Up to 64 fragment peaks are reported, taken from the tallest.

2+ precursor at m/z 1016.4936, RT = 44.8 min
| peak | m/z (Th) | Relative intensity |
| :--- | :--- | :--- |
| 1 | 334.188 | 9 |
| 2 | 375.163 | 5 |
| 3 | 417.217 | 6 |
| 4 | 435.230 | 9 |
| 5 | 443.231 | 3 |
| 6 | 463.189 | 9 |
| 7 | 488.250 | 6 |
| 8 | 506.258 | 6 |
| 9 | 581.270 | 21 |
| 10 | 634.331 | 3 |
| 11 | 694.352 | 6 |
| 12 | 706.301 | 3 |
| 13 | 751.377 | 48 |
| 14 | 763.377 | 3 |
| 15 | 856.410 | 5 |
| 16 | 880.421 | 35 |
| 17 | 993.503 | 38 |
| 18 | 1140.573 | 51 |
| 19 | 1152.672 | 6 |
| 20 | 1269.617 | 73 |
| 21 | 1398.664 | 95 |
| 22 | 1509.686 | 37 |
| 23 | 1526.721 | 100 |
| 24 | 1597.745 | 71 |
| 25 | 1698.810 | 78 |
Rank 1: GYITAQEEFLEGITW(diox)SR
Match probability: 85%
Precursor error: +6.9 ppm | Bonds covered: 11 of 16 | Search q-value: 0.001 | Neutral mass: 2030.973 Da
Fragment ions:
417.217,b4-H2O
435.230,b4
463.189,y3-NH3
488.250,b5-H2O
506.258,b5
581.270,y4
634.331,b6
694.352,y5
751.377,y6
763.377,b7
880.421,y7
993.503,y8
1140.573,y9
1269.617,y10
1398.664,y11
1509.686,y12-NH3
1526.721,y12
1597.745,y13
1698.810,y14

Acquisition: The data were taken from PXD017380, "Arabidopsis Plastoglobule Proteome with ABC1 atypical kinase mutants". The sample was prepared from Arabidopsis thaliana. Experimental condition: strain: Col-0; time: 2.5 weeks growth; medium: soil, 16 hour photoperiod. The proteins underwent trypsin digestion. The peptides were measured on Q Exactive.